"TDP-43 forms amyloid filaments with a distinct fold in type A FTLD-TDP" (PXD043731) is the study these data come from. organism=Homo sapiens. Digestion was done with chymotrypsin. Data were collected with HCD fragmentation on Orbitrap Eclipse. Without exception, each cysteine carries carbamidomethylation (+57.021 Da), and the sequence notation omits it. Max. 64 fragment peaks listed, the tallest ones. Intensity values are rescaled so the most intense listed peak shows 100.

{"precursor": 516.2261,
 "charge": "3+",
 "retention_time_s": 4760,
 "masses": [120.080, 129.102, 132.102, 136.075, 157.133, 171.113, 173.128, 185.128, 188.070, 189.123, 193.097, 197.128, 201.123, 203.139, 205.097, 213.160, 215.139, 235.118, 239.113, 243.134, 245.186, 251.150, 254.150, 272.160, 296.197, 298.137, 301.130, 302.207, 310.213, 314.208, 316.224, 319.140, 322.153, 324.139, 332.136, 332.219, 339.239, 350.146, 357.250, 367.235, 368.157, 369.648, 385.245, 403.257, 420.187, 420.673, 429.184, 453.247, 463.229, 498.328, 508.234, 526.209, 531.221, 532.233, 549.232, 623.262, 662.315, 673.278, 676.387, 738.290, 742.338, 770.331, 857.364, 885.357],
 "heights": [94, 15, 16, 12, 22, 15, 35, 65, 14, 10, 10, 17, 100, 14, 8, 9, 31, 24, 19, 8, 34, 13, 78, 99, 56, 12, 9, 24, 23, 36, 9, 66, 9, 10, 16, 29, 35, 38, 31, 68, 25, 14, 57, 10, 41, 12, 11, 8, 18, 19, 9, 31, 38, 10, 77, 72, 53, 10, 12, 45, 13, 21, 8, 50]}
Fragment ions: 319.140 (y2 +HY) | 420.187 (y3 +T) | 549.232 (y4 +E) | 662.315 (y5 +I) | 350.146 (b3 +DPH) | 463.229 (b4 +L) | 623.262 (b5 +C) | 738.290 (b6 +D) | 369.648 (b6(2+)) | 885.357 (b7 +F) | 301.130 (y2-H2O) | 531.221 (y4-H2O) | 332.136 (b3-H2O) | 322.153 (a3) | 857.364 (a7) | 368.157 (internal ETH) | 508.234 (internal PHLC) | 526.209 (internal HLCD) | 770.331 (internal PHLCDF) | 120.080 (immonium F) | 136.075 (immonium Y)
Call: DPHLCDFIETHY
Est. probability: 99%
Mods: only the fixed ones
Chemical formula: C69H95N17O22S
Mass error: +0.4 ppm
Explained intensity: 39%
Bond coverage: 8 of 11
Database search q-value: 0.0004
Protein match: Ferritin heavy chain (FTH1, P02794)
Position in protein: 127-138
Protein's organism: Homo sapiens
Observed mass: 1545.656 Da
Specificity: one end was not made by the enzyme